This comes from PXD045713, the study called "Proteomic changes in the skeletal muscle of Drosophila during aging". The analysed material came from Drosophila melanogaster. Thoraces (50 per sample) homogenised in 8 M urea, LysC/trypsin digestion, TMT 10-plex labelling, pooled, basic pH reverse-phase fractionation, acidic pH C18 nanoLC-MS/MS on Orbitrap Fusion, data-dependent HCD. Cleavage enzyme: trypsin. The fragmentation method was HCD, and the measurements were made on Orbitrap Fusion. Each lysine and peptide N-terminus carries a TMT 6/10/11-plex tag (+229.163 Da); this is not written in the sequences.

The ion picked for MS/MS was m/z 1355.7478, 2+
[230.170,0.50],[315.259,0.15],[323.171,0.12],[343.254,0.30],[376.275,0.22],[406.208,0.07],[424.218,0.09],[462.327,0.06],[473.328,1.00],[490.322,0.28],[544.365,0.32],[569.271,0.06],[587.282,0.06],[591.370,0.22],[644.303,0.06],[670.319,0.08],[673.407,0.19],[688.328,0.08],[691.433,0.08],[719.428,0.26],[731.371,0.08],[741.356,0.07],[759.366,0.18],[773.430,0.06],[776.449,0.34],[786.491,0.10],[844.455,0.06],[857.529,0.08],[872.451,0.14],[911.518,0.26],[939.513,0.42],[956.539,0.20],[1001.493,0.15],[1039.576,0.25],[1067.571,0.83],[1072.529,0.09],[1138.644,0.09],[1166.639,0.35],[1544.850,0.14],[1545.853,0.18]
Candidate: LFTQGYQVPPGATYTAIEAPK - very strong
PTMs: only the fixed ones
Error: +1.0 ppm
Share of listed intensity explained: 83%
Cleavages seen: 14 of 20
From protein: Complex I-49kD (ND-49, Q9V4E0)
Residues: 389-409
Species: Drosophila melanogaster
Residues whose order the peaks leave open: P9-T15
Matched peaks: cleaved tag = 230.17, a(1) = 315.26, int PPGA = 323.17, b(1) = 343.25, y(1) = 376.28, int PPGAT = 424.22, a(2) = 462.33, y(2) = 473.33, b(2) = 490.32, y(3) = 544.37, int PPGATY = 587.28, b(3) = 591.37, y(4) = 673.41, a(4) = 691.43, b(4) = 719.43, b(5) = 776.45, y(5) = 786.49, y(6) = 857.53, a(6) = 911.52, b(6) = 939.51, a(7) = 1039.58, b(7) = 1067.57, a(8) = 1138.64, b(8) = 1166.64, y(13) = 1544.85, y(13) 13C = 1545.85